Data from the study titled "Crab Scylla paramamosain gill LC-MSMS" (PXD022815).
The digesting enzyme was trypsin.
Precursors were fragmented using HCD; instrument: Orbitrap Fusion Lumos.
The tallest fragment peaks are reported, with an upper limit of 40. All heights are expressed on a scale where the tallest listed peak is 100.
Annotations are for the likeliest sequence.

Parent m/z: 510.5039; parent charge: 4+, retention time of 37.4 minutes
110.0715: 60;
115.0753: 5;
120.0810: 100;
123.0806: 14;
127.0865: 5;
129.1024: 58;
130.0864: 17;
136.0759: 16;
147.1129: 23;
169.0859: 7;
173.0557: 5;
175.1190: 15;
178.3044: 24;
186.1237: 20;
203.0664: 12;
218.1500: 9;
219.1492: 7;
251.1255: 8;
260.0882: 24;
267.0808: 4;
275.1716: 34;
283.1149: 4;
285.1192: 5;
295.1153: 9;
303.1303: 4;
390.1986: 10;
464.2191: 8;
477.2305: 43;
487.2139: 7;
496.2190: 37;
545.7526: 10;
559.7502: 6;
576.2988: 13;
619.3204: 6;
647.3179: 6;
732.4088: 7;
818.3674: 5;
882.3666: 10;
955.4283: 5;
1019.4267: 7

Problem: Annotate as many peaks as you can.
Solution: 147.1129 [y1 +K], 218.1500 [y2 +A], 275.1716 [y3 +G], 390.1986 [y4 +D], 477.2305 [y5 +S], 576.2988 [y6 +V], 186.1237 [b2 +GK], 882.3666 [b8], 1019.4267 [b9 +H], 559.7502 [b10^2 +V], 129.1024 [y1-H2O], 130.0864 [y1-NH3], 818.3674 [b8-CH4SO], 955.4283 [b9-CH4SO], 173.0557 [internal DG], 203.0664 [internal SD], 260.0882 [internal SDG], 110.0715 [imm H], 120.0810 [imm F]

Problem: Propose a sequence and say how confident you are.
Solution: GKTEGM(+15.99)DFHVVVFVSDGAK, 0.99